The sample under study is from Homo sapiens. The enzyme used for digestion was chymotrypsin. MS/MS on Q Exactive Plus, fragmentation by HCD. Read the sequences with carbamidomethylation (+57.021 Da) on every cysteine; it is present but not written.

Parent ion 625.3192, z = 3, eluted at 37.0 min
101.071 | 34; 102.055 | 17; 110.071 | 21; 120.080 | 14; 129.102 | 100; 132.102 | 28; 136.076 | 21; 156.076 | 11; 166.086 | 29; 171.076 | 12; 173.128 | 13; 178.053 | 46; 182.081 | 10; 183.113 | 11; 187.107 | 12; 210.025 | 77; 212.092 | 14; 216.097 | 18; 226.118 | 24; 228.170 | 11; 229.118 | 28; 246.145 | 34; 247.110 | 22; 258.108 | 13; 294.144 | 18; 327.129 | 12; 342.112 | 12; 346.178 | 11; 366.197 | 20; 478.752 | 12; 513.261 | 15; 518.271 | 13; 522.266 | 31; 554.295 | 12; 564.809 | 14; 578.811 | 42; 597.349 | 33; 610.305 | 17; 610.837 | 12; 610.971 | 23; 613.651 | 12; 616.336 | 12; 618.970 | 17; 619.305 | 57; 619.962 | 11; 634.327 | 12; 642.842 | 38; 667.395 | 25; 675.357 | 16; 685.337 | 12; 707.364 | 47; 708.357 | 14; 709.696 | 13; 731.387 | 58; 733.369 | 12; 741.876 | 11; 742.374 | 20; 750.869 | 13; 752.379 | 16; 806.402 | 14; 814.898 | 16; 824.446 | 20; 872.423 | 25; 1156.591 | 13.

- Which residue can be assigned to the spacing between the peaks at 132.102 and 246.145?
  Observed 114.043, residue mass 114.043, matched to asparagine (N).

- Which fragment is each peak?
  132.102 (y1 +L); 246.145 (y2 +N); 731.387 (b6); 366.197 (b6++); 478.752 (b8++ +PQ); 522.266 (b9++ +S); 578.811 (b10++ +I); 642.842 (b11++ +Q); 707.364 (b12++ +E); 229.118 (y2-NH3); 872.423 (y15-NH3++); 513.261 (b9-H2O++); 634.327 (b11-NH3++); 741.876 (b13-H2O++); 554.295 (internal PQSIQ); 101.071 (Imm-Q); 102.055 (Imm-E); 742.374 (b13-H2O++ iso1)

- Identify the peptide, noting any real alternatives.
  #1 LRKM(ox)ADPQSIQESQNL: near certain, 99%

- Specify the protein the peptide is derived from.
  Cytoplasmic FMR1-interacting protein 1 (CYFIP1, Q7L576), residues 195 to 210 (shared; other genes: 1).

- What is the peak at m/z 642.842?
  For m/z 642.842, the assignment is b11++: the first 11 residues (LRKMADPQSIQ), charge 2+.

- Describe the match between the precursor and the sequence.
  The calculated m/z comes out at 625.3194, for an error of -0.3 ppm.

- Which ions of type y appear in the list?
  y1 and y2.